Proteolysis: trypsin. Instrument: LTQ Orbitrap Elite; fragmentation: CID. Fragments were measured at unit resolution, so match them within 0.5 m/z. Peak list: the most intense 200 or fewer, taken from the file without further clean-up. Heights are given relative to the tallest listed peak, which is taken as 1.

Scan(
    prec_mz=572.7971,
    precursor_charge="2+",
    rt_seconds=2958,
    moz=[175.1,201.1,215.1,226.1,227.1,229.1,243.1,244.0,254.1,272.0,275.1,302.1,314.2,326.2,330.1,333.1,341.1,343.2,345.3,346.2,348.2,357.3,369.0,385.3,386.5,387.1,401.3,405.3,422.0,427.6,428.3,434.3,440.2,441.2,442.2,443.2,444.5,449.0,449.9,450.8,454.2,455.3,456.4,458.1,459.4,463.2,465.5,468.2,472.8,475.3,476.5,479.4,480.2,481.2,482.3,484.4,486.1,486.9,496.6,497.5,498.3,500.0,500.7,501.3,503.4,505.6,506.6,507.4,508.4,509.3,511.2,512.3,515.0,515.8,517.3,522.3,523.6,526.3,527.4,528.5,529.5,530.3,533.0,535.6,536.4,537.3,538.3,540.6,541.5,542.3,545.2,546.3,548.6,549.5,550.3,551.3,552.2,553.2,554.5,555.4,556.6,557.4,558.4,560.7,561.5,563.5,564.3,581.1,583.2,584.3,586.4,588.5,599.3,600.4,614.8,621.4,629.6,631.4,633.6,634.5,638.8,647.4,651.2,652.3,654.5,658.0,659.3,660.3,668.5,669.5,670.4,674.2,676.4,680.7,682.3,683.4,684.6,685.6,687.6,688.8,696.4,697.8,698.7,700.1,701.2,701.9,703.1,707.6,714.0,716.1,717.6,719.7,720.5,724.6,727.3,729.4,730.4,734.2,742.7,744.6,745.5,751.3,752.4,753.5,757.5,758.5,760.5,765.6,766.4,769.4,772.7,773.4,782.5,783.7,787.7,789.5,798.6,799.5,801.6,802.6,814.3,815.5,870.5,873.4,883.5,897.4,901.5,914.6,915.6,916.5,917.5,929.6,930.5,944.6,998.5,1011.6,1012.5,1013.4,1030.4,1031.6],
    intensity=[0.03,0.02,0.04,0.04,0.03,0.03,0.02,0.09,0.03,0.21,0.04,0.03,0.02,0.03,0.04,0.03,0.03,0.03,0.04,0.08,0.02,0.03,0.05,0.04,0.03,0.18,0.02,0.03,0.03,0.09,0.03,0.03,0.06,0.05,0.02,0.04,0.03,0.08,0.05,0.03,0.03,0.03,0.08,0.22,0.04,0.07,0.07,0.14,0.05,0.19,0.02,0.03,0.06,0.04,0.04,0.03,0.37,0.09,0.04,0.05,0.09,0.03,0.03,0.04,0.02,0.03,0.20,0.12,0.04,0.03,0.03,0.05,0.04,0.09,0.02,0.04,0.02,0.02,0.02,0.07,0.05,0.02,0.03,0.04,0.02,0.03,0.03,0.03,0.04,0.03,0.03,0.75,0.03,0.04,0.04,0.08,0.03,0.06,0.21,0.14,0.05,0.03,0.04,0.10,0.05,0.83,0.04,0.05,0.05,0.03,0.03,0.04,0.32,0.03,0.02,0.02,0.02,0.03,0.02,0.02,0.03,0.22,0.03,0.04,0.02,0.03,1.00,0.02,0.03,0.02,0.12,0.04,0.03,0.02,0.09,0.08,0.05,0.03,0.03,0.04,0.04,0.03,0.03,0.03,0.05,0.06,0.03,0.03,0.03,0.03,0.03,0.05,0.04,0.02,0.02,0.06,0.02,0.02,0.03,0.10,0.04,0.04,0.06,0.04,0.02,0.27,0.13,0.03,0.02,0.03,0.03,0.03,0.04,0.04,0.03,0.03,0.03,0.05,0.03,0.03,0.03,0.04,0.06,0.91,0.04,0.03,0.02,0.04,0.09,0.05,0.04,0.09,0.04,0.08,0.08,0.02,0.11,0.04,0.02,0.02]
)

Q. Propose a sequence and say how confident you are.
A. DGVDVLAEAGAK - confident, 99%

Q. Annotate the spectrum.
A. a3 244.0 | b3-H2O 254.1 | b3 272.0 | y3 275.1 | y4 346.2 | b4 387.1 | b5-H2O 468.2 | y5 475.3 | b5 486.1 | y10++ 486.9 | y6 546.3 | parent-H2O++ 563.5 | b6 599.3 | b6 M+1 600.4 | b7-H2O 652.3 | y7 659.3 | y7 M+1 660.3 | b7 670.4 | y8 758.5 | y9 873.4 | b11 998.5 | y11-NH3 1012.5 | y11-NH3 M+1 1013.4

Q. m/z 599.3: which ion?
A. The peak at m/z 599.3 is the ion b6, which here means the first 6 residues (DGVDVL), charge 1+.

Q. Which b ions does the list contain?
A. b3, b4, b5, b6, b7 and b11.

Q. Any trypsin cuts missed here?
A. Count: 0.